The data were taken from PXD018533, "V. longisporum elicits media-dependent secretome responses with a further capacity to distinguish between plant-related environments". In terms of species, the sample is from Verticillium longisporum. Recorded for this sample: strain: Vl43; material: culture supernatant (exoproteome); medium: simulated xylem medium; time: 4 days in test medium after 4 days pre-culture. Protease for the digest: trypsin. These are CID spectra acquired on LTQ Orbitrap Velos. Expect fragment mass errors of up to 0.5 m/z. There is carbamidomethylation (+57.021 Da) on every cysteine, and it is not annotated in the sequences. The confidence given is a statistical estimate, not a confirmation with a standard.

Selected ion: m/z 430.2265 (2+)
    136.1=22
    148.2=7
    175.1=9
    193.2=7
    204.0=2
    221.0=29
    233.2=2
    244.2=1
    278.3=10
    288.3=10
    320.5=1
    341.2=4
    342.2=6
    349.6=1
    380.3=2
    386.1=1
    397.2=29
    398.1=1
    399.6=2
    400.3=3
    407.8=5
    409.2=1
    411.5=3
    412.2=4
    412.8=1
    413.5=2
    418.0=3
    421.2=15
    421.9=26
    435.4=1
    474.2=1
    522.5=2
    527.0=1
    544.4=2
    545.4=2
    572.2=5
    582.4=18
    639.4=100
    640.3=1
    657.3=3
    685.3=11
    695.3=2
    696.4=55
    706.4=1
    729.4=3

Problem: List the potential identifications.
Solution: YGGFFIR
Confidence: 99%

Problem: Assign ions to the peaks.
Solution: 175.1 y1; 288.3 y2; 582.4 y4; 639.4 y5; 696.4 y6; 221.0 b2; 278.3 b3; 572.2 b5; 685.3 b6; 193.2 a2; 397.2 a4; 657.3 a6; 421.2 precursor-18(2+); 640.3 y5 iso1